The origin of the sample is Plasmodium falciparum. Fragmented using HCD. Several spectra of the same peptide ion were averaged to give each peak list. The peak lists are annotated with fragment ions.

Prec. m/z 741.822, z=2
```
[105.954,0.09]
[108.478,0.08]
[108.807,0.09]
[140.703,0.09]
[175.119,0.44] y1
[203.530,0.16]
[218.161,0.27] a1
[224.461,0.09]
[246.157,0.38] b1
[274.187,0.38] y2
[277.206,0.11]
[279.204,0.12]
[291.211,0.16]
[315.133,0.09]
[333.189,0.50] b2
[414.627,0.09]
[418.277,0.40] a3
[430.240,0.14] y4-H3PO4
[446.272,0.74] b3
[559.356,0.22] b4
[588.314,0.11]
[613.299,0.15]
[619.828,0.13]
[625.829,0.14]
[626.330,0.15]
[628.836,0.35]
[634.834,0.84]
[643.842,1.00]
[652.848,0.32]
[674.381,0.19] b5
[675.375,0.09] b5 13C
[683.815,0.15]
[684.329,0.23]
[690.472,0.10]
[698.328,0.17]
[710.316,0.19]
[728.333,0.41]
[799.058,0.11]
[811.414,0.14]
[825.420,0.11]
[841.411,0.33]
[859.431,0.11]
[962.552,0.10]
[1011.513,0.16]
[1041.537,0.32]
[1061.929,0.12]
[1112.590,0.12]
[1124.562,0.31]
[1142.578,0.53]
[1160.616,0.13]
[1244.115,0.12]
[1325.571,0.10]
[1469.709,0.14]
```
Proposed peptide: [+144.1021]-TSIIDS[+79.9663]NSS[+79.9663]VR [75%] / [+144.1021]-TSIIDS[+79.9663]NS[+79.9663]SVR [20%]
Same sequence; the site is what is uncertain.